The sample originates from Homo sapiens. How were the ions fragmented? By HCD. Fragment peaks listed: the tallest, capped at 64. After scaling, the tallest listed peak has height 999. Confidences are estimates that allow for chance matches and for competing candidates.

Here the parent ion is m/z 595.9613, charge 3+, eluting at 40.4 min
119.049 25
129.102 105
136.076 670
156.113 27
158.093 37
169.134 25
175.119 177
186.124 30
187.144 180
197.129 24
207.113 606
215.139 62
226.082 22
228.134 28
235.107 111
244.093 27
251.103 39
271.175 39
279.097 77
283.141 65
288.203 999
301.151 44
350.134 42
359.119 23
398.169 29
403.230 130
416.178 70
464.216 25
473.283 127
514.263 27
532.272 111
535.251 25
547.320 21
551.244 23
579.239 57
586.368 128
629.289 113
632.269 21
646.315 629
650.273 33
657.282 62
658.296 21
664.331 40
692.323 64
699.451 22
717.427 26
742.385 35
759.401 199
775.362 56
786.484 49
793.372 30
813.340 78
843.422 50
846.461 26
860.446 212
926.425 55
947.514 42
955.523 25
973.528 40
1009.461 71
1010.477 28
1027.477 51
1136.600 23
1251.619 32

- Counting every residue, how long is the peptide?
  Length: 15 residues.

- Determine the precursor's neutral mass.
  1784.862 Da, calculated as (m/z − 1.00728) × 3.

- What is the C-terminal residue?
  Arginine (R).

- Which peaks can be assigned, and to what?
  {"175.12": "y(1) +R", "288.20": "y(2) +L", "403.23": "y(3) +D", "532.27": "y(4) +E", "646.32": "y(5) +N", "759.40": "y(6) +L", "860.45": "y(7) +T", "973.53": "y(8) +L", "1136.60": "y(9) +Y", "1251.62": "y(10) +D", "235.11": "b(2) +AY", "350.13": "b(3) +D", "535.25": "b(5) +GK", "650.27": "b(6) +D", "813.34": "b(7) +Y", "926.43": "b(8) +L", "1027.48": "b(9) +T", "692.32": "b(12)^2 +LNE", "158.09": "y(1)-NH3", "271.18": "y(2)-NH3", "514.26": "y(4)-H2O", "629.29": "y(5)-NH3", "843.42": "y(7)-NH3", "955.52": "y(8)-H2O", "632.27": "b(6)-H2O", "398.17": "b(7)-H2O^2", "1009.46": "b(9)-H2O", "207.11": "a(2)", "186.12": "internal GK", "187.14": "internal LT-CO", "197.13": "internal LT-H2O", "215.14": "internal LT", "226.08": "internal NE-H2O", "228.13": "internal LN", "244.09": "internal NE", "251.10": "internal YD-CO", "279.10": "internal YD", "301.15": "internal DGK", "359.12": "internal NED", "416.18": "internal DGKD", "464.22": "internal YDGK", "136.08": "immonium Y"}

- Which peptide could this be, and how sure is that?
  AYDGKDYLTLNEDLR, probability 99%

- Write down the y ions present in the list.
  y1, y2, y3, y4, y5, y6, y7, y8, y9 and y10.

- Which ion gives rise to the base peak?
  That peak, m/z 288.203, is y(2): the last 2 residues (LR), charge 1+.

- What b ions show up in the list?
  b2, b3, b5, b6, b7, b8, b9 and b12.

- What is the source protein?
  HLA class I histocompatibility antigen, alpha chain E (HLA-E, P13747), residues 138 to 152.